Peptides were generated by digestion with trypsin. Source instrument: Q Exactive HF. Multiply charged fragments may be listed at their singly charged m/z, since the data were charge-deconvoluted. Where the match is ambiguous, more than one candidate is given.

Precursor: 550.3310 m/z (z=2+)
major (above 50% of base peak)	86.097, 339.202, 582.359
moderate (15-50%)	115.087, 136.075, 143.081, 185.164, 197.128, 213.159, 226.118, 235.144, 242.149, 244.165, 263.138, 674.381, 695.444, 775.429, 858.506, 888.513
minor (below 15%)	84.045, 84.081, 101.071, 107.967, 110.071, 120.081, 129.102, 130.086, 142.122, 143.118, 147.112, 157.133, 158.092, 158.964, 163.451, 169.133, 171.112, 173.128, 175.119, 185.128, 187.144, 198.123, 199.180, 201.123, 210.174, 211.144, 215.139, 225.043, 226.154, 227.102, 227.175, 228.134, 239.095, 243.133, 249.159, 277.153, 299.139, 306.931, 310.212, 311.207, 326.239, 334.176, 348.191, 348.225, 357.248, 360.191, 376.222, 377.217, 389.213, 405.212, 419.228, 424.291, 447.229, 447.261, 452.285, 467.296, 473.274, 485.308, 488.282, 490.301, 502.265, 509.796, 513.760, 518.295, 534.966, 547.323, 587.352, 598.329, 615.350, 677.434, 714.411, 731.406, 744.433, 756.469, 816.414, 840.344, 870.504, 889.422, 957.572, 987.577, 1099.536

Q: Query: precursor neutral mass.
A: 1098.647 Da [(m/z − 1.00728) × 2].

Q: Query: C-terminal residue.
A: Lysine, written K.

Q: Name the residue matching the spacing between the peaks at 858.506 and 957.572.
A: Gap 99.066: valine (V), residue mass 99.068.

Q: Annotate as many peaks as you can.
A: 147.112 is y1; 244.165 is y2; 357.248 is y3; 485.308 is y4; 582.359 is y5; 695.444 is y6; 348.225 is y6²⁺; 858.506 is y7; 957.572 is y8; 143.081 is b2; 242.149 is b3; 405.212 is b4; 518.295 is b5; 615.350 is b6; 129.102 is y1-H2O; 130.086 is y1-NH3; 226.154 is y2-H2O; 467.296 is y4-H2O; 115.087 is a2; 377.217 is a4; 490.301 is a5; 587.352 is a6; 143.118 is internal AV-CO; 171.112 is internal AV; 198.123 is internal PQ-CO; 211.144 is internal LP; 226.118 is internal PQ; 235.144 is internal VY-CO; 249.159 is internal YL-CO; 263.138 is internal VY; 277.153 is internal YL; 334.176 is internal AVY; 339.202 is internal LPQ; 376.222 is internal VYL; 447.261 is internal AVYL; 452.285 is internal LPQI; 473.274 is internal VYLP; 502.265 is internal YLPQ; 84.045 is Imm-Q-NH3; 84.081 is Imm-K-NH3; 86.097 is Imm-L/I; 101.071 is Imm-Q; 136.075 is Imm-Y

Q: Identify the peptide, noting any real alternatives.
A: AAVYLPQIPK (very high)